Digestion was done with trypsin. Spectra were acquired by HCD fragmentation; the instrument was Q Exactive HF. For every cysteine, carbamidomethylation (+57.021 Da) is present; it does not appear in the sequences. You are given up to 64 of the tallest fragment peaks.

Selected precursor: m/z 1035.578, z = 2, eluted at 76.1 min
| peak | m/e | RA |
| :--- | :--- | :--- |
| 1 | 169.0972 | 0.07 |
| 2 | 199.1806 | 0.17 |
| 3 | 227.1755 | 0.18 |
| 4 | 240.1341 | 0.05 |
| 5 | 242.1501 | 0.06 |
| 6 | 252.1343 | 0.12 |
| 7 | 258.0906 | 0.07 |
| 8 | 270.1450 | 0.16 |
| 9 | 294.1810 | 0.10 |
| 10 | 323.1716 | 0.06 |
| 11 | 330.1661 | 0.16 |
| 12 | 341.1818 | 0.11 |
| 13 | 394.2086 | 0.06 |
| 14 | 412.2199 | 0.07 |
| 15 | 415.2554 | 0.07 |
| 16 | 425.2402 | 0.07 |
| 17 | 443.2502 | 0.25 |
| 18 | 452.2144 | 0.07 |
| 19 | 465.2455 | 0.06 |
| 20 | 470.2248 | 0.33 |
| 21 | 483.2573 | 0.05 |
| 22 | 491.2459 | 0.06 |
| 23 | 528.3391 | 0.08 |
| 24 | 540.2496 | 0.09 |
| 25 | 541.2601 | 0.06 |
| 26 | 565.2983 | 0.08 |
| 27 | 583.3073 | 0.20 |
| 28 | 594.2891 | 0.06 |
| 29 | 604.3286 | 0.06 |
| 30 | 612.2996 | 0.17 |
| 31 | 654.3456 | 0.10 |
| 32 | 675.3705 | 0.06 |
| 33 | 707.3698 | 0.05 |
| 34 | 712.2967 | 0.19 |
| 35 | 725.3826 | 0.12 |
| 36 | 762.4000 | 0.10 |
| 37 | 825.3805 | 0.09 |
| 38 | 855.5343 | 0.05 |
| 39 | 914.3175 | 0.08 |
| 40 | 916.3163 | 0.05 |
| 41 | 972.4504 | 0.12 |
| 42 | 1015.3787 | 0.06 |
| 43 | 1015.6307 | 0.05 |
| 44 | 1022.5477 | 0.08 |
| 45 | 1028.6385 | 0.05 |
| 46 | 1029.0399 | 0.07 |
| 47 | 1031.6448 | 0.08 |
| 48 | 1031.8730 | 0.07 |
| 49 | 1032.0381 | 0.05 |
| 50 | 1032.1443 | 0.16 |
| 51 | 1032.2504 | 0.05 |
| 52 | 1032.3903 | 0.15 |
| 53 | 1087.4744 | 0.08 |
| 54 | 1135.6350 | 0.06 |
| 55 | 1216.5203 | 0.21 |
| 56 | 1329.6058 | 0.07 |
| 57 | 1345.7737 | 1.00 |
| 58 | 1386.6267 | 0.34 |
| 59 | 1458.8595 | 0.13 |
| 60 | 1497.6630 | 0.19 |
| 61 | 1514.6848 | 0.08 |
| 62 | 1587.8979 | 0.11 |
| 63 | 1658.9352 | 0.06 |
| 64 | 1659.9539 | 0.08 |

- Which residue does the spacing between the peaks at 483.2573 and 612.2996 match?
  The distance between the peaks is 129.0423, which fits the residue mass of glutamate (E), 129.0426.

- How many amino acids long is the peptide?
  20 residues in total.

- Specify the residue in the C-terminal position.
  K (lysine).

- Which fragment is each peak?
    240.1341 b3+
  252.1343 int(PAT-H2O)
  270.1450 int(PAT)
  330.1661 int(LTD)
  341.1818 int(APAT)
  394.2086 b5-H2O+
  412.2199 b5+
  465.2455 b6-H2O+
  470.2248 int(PATAE)
  483.2573 b6+
  491.2459 y4+
  583.3073 int(PATAEI)
  594.2891 b7-H2O+
  604.3286 y5+
  612.2996 b7+
  675.3705 y6+
  707.3698 b8-H2O+
  725.3826 b8+
  762.4000 y7+
  1022.5477 y9+
  1135.6350 y10+
  1345.7737 y12+
  1458.8595 y13+
  1587.8979 y14+
  1658.9352 y15+

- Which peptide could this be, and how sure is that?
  {"AAPATAEIPIIFLSALTDQK": 0.98}
Probably co-isolated: ILTDIQGIEDFLGDMDFK, 2+, precursor 1035.51. Ions: b2+ 227.1755, y2+ 294.1810, b4+ 443.2502, y4+ 540.2496, y6+ 712.2967, y7+ 825.3805, y8+ 972.4504, y9+ 1087.4744, y10+ 1216.5203, y11+ 1329.6058, y12+ 1386.6267, y13+ 1514.6848